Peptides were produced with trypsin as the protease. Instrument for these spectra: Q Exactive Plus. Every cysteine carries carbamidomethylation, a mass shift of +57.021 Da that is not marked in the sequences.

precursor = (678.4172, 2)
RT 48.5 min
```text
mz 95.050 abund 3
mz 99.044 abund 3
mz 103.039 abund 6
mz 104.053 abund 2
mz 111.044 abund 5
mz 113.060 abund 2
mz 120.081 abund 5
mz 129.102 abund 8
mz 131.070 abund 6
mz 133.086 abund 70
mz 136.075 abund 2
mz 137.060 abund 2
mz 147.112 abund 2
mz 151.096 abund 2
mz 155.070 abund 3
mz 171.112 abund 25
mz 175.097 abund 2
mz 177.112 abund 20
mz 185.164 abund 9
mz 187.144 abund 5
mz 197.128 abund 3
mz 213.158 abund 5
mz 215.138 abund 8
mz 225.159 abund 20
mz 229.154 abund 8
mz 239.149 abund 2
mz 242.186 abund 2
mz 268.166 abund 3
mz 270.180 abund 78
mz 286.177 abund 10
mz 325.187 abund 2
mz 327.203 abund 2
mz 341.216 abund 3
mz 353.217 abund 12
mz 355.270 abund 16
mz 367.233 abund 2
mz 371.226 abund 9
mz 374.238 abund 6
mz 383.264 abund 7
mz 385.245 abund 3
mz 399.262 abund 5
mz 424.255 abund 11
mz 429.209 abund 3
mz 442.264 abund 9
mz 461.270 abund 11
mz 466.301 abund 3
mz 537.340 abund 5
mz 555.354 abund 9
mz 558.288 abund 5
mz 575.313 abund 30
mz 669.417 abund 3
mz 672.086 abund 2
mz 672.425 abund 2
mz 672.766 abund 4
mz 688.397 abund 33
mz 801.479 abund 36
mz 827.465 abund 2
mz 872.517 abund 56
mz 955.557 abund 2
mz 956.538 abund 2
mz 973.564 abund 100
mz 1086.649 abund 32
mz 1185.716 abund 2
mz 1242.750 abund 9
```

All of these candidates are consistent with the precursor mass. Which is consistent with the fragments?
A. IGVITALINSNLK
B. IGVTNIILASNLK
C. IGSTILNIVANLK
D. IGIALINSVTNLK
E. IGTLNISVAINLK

Option: A; peptide: IGVITALINSNLK. Totals of matched b and y ions: 14 for A, 9 for B, 5 for C, 5 for D and 6 for E.

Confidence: confident
Fragment ions: 129.10 is y1-H2O; 147.11 is y1; 171.11 is b2; 185.16 is VI-CO internal; 187.14 is IT-CO internal; 197.13 is IT-H2O internal; 213.16 is VI internal; 215.14 is IT internal; 242.19 is a3; 268.17 is ITA-H2O internal; 270.18 is b3; 286.18 is ITA internal; 341.22 is LIN internal; 355.27 is a4; 371.23 is GVIT internal; 374.24 is y3; 383.26 is b4; 385.25 is VITA internal; 399.26 is ITAL internal; 429.21 is INSN internal; 461.27 is y4; 466.30 is b5-H2O; 537.34 is b6-H2O; 555.35 is b6; 558.29 is y5-NH3; 575.31 is y5; 688.40 is y6; 801.48 is y7; 872.52 is y8; 955.56 is y9-H2O; 956.54 is y9-NH3; 973.56 is y9; 1086.65 is y10; 1185.72 is y11